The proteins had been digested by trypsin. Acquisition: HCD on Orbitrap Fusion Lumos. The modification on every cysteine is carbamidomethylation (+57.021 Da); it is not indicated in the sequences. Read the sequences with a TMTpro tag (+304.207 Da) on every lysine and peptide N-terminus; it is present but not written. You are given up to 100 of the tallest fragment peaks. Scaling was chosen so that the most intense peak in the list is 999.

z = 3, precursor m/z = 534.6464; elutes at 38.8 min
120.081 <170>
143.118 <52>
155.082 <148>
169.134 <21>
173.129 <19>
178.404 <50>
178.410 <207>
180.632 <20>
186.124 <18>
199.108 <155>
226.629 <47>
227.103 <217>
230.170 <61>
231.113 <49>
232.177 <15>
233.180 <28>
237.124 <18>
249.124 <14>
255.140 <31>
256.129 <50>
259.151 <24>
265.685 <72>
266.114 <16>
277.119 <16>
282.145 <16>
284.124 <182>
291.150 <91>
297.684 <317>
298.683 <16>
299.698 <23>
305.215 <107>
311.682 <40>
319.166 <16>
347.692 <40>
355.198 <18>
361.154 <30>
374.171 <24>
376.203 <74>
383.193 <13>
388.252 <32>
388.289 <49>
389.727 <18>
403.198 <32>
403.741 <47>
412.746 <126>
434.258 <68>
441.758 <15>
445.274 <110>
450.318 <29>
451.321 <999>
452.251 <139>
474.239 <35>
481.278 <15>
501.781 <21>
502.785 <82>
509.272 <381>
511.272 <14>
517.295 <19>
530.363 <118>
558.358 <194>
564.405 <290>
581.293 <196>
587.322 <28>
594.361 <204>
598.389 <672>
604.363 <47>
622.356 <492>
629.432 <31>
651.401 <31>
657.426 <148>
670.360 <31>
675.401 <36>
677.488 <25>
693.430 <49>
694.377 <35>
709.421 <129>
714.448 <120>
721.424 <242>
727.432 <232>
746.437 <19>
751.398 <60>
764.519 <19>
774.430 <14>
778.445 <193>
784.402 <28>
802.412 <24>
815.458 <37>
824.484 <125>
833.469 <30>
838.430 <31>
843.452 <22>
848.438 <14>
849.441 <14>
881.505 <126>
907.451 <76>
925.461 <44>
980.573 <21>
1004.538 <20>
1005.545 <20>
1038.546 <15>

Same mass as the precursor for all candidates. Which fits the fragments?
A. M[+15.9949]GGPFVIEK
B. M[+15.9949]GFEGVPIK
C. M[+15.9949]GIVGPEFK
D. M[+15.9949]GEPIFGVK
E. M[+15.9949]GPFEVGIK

C fits best. Tally of matched b and y ions: 3 for A, 4 for B, 14 for C, 4 for D and 4 for E.

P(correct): 0.99
Peak labels: y1 = 451.321 | y2 = 598.389 | b3 = 622.356 | b2 = 509.272 | b4 = 721.424 | y3 = 727.432 | internal PE = 227.103 | a3 = 594.361 | b3-CH4SO = 558.358 | b5 = 778.445 | internal GPE = 284.124 | F immonium = 120.081 | internal PE-CO = 199.108 | b4-CH4SO = 657.426 | internal GP = 155.082 | b1 = 452.251 | y3-H2O = 709.421 | y5 = 881.505 | y4++ = 412.746 | y4 = 824.484 | b5-CH4SO = 714.448 | b2-CH4SO = 445.274 | tag ion = 305.215 | a4 = 693.430 | y4-H2O++ = 403.741 | internal PEF = 374.171 | y2++ = 299.698 | y6 = 980.573 | b7 13C = 1005.545 | b7 = 1004.538 | internal GPE-H2O = 266.114 | internal EF = 277.119 | a2 = 481.278 | internal EF-CO = 249.124 | internal VGPE = 383.193